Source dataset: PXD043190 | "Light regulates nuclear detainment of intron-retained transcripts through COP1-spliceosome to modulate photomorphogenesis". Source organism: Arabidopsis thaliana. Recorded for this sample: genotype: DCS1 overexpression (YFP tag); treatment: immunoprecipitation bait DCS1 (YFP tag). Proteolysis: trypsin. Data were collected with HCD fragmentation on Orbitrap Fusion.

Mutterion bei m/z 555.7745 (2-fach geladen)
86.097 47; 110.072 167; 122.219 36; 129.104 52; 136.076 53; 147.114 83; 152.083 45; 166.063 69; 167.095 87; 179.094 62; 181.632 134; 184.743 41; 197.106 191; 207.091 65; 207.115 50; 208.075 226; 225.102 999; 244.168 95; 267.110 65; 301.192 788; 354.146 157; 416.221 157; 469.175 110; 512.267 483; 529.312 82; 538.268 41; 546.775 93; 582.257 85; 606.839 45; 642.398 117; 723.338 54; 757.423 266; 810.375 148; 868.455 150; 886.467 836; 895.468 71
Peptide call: SHEDLLDGPK
Estimated confidence: 99%
Competing matches: none
Formula: C47H75N13O18; Calculated mass: 1109.5353 Da; Precursor mass error: -0.8 ppm; Matched intensity: 83%; Bond coverage: 9 of 9; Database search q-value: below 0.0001
Peak annotations: 86.097 (immonium L/I), 110.072 (immonium H), 129.104 (y1-18), 147.114 (y1), 197.106 (a2), 207.091 (b2-18), 225.102 (b2), 244.168 (y2), 301.192 (y3), 354.146 (b3), 416.221 (y4), 469.175 (b4), 512.267 (y9^2), 529.312 (y5), 546.775 (parent-18^2), 582.257 (b5), 642.398 (y6), 757.423 (y7), 810.375 (b7), 868.455 (y8-18), 886.467 (y8)